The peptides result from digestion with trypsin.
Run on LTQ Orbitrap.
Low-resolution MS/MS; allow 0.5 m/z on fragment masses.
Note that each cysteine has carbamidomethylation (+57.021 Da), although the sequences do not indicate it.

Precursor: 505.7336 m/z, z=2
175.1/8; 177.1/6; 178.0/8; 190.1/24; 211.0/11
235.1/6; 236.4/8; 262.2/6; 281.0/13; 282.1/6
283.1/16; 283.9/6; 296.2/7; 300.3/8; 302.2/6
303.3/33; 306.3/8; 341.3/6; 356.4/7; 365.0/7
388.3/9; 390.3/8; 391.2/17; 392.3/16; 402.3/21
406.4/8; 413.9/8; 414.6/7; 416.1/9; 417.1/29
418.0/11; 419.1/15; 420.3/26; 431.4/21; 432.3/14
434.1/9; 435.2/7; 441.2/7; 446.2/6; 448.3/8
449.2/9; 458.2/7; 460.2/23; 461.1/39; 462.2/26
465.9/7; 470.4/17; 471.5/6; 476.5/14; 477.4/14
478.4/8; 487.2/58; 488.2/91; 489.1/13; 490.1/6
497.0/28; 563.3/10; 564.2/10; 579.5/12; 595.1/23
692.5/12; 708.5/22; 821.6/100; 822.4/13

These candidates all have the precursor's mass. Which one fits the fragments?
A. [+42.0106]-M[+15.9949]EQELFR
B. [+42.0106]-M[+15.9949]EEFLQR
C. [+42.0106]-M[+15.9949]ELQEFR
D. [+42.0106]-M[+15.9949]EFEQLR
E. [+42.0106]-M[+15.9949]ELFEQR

Candidate B, [+42.0106]-M[+15.9949]EEFLQR.

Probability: 0.98
Peak identities:
y1 +R	175.1
y2 +Q	303.3
y4 +FL	563.3
y5 +E	692.5
y6 +E	821.6
b1 +[+42.0106]-M[+15.9949]	190.1
b3 +EE	448.3
b4 +F	595.1
b5 +L	708.5
a3	420.3
precursor-18(2+)	497.0